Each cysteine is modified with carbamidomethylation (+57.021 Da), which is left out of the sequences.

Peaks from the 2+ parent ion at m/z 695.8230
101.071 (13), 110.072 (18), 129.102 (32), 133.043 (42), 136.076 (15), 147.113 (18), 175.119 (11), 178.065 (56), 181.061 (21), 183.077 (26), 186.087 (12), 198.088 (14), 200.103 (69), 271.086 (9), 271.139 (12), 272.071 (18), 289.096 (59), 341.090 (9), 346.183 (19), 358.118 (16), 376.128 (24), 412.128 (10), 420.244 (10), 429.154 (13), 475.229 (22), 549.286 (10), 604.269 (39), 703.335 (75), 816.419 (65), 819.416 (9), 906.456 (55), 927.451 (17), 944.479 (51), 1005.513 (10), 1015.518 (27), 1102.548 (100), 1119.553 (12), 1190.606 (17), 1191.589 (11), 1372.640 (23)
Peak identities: y(1) (175.12), y(3) (346.18), y(4) (475.23), y(5) (604.27), y(6) (703.34), y(7) (816.42), y(8) (944.48), y(9) (1015.52), y(10) (1102.55), b(2) (289.10), b(3) (376.13), y(8)-17 (927.45), b(2)-18 (271.09), b(2)-17 (272.07), b(3)-18 (358.12), b(4)-18 (429.15), a(1) (133.04), int(AQ) (200.10), imm(Q) (101.07)
ID: CQSAQIVEENGR - very strong, 99%
Modified residues: only the fixed ones; Calculated monoisotopic mass: 1389.6307 Da; Mass error: +0.6 ppm; Intensity explained: 63%; Order not shown by the fragments: C1-Q2, N10-G11

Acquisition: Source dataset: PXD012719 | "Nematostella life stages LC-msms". The sample material stems from Nematostella vectensis. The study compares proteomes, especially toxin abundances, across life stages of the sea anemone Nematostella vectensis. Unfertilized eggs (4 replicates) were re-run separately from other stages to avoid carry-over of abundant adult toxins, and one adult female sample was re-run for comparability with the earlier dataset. Enzymatic digestion was performed using trypsin. The spectra were recorded on Q Exactive. These are deconvoluted peaks, so an ion of higher charge, the precursor included, can appear at its 1+ m/z.